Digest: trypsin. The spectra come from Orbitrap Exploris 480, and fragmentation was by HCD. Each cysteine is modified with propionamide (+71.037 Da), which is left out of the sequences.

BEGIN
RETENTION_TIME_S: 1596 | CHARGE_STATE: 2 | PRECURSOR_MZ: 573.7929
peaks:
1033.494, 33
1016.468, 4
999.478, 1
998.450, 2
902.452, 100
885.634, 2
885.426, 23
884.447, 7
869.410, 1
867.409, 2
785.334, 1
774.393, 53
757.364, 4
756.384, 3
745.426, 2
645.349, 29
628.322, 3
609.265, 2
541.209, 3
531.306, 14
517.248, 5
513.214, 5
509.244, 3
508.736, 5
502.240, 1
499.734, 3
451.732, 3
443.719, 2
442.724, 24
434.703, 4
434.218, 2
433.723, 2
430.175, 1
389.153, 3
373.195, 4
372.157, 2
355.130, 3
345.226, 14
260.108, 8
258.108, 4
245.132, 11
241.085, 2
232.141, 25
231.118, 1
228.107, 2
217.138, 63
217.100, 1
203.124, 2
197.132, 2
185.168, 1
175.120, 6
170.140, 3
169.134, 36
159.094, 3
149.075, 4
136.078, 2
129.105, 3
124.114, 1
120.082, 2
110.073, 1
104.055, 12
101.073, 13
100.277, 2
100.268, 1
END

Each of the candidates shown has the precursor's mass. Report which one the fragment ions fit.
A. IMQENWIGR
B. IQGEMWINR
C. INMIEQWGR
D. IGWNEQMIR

A, that is, IMQENWIGR. Matched b and y ions per candidate: 13 for A, 3 for B, 4 for C and 3 for D.

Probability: 0.99
Fragment ions: 104.055 is Imm-M, 159.094 is Imm-W, 175.120 is y1+, 217.138 is a2+, 232.141 is y2+, 245.132 is b2+, 258.108 is int(QE), 260.108 is int(MQ), 345.226 is y3+, 373.195 is b3+, 389.153 is int(MQE), 430.175 is int(ENW), 442.724 is y7-H2O++, 451.732 is y7++, 502.240 is b4+, 508.736 is y8-NH3++, 517.248 is y8++, 531.306 is y4+, 628.322 is y5-NH3+, 645.349 is y5+, 756.384 is y6-H2O+, 757.364 is y6-NH3+, 774.393 is y6+, 785.334 is b6-NH3+, 884.447 is y7-H2O+, 885.426 is y7-NH3+, 902.452 is y7+, 1016.468 is y8-NH3+, 1033.494 is y8+